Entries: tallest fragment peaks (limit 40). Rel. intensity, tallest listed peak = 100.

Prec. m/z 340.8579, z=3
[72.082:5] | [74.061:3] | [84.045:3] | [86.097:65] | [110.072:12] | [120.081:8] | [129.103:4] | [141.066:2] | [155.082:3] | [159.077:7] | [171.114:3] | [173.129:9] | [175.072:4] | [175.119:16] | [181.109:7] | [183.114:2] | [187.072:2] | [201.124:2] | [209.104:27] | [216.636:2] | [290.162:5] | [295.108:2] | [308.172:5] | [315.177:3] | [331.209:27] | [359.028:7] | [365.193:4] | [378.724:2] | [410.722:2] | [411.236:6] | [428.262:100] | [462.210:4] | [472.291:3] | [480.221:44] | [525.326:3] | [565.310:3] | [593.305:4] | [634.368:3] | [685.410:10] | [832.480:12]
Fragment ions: 175.119 y1, 331.209 y3, 428.262 y4, 209.104 b2, 308.172 b3, 365.193 b4, 480.221 b5, 593.305 b6, 411.236 y4-NH3, 290.162 b3-H2O, 462.210 b5-H2O, 181.109 a2, 565.310 a6, 155.082 PG internal, 171.114 AV internal, 72.082 Imm-V, 86.097 Imm-L/I, 110.072 Imm-H
Possible peptides:
1) HAVGDIPGVR 99%
Molecular formula: C44H73N15O13
Intensity explained: 78%
Protein match: Small ribosomal subunit protein uS12 (RPS23, P62266)
Precursor neutral mass: 1019.552 Da
Order not shown by the fragments: H1-A2, G8-V9

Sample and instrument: This sample is of Homo sapiens origin. Experimental condition: extract: MHC class I immunoprecipitated peptides. Protease: none. Measured on orbitrap.